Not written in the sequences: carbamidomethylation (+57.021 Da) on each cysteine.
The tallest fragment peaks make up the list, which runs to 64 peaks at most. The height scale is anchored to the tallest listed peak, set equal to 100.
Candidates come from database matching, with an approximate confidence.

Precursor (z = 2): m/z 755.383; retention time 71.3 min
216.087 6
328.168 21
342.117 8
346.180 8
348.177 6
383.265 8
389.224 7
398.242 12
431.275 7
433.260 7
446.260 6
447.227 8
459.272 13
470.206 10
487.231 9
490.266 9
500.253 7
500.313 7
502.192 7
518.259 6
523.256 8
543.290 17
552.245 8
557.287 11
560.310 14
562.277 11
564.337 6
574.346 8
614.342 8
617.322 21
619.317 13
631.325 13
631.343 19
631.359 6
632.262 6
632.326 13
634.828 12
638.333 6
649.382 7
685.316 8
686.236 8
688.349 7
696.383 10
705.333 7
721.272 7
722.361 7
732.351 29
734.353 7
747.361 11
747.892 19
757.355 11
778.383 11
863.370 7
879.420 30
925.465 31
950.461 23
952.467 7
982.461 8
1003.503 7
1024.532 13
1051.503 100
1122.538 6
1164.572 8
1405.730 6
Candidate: MTIITAFDGNDAIK [very high, 99%]
PTMs: none; Matched intensity: 38%; Bonds covered: 8 of 13; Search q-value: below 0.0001; Organism: Flavobacterium johnsoniae
Peaks accounted for:
* 446.260 = y4+
* 617.322 = y6+ +GN
* 732.351 = y7+ +D
* 879.420 = y8+ +F
* 1051.503 = y10+ +TA
* 1164.572 = y11+ +I
* 346.180 = b3+ +MTI
* 459.272 = b4+ +I
* 560.310 = b5+ +T
* 631.343 = b6+ +A
* 950.461 = b9+ +FDG
* 328.168 = b3-H2O+

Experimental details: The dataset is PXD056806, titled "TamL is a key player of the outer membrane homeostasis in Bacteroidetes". Organism of origin: Flavobacterium johnsoniae. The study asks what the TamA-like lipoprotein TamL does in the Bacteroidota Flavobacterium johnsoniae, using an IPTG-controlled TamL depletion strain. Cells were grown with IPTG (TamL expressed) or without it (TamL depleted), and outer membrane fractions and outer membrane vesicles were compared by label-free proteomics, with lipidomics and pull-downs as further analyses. The digesting enzyme was trypsin. Measured on timsTOF Pro.